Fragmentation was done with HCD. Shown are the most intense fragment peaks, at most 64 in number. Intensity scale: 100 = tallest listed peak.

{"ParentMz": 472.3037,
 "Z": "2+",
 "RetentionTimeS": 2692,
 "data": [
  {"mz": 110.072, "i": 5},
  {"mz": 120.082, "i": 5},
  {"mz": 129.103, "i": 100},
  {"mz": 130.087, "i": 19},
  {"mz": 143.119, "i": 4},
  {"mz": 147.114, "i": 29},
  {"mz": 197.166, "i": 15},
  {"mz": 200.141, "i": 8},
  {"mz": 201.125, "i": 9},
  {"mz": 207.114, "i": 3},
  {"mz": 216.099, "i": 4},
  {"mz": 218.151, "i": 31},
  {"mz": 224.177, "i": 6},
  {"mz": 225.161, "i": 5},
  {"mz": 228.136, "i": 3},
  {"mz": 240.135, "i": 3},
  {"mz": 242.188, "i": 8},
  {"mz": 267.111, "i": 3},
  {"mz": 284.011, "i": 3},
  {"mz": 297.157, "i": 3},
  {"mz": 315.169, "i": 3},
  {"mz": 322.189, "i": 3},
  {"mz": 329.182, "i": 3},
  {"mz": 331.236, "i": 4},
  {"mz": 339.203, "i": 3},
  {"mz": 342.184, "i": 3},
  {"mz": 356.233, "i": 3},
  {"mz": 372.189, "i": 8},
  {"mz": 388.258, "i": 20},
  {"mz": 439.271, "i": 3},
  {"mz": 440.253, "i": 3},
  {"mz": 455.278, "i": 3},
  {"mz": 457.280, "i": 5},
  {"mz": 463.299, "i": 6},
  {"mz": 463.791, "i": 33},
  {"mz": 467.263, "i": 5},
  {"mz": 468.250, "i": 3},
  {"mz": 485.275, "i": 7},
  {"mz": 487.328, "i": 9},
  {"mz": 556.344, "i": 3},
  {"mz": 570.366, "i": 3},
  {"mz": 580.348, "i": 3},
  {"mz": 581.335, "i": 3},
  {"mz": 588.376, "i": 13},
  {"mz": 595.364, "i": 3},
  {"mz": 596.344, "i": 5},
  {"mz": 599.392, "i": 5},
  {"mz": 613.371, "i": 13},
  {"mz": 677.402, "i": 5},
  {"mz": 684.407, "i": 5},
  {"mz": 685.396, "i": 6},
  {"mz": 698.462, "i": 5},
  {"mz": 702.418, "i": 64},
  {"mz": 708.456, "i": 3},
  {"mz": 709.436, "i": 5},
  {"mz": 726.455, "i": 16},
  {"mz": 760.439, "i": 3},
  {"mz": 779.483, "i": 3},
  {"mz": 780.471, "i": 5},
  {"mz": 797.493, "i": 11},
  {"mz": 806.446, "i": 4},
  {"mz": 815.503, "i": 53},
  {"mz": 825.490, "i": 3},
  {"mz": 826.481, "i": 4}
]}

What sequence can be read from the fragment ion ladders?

From precursor m/z 472.3037 and charge 2+, the neutral mass comes to 942.593 Da.

y fragments, read from the C-terminus, starting with one water and one proton (19.018):
y1 147.114: +128.096 = K
y2 218.151: +71.037 = A
y3 331.236: +113.085 = L/I
y4 388.258: +57.022 = G
y5 487.328: +99.070 = V
y6 588.376: +101.048 = T
y7 702.418: +114.042 = N
y8 815.503: +113.085 = L/I
The whole peptide (MH+) lies 128.10 above the last y ion, matching K

Starting from a proton (1.007), the b series reads from the N-terminus:
b2 242.188: +241.181 = a gap that may be K + L/I (this step gives no order)
b3 356.233: +114.045 = N
b4 457.280: +101.047 = T
b5 556.344: +99.064 = V
b6 613.371: +57.027 = G
b7 726.455: +113.084 = L/I
b8 797.493: +71.038 = A
Spacing between the final b ion and MH+ minus water: 128.10 = K

Assigned peptide KLNTVGIAK, theoretical mass 942.586 Da. Telling L from I takes more than these masses.

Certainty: 99%
Assigned peaks:
129.103: y1-H2O
130.087: y1-NH3
147.114: y1
200.141: y2-H2O
201.125: y2-NH3
216.099: int NT
218.151: y2
224.177: b2-H2O
225.161: b2-NH3
228.136: int LN
242.188: b2
297.157: int NTV-H2O
315.169: int NTV
329.182: int LNT
331.236: y3
339.203: b3-NH3
356.233: b3
372.189: int NTVG
388.258: y4
439.271: b4-H2O
440.253: b4-NH3
457.280: b4
463.299: parent-H2O++
463.791: parent-NH3++
487.328: y5
556.344: b5
570.366: y6-H2O
588.376: y6
595.364: b6-H2O
596.344: b6-NH3
613.371: b6
684.407: y7-H2O
685.396: y7-NH3
698.462: a7
702.418: y7
709.436: b7-NH3
726.455: b7
779.483: b8-H2O
780.471: b8-NH3
797.493: b8
815.503: y8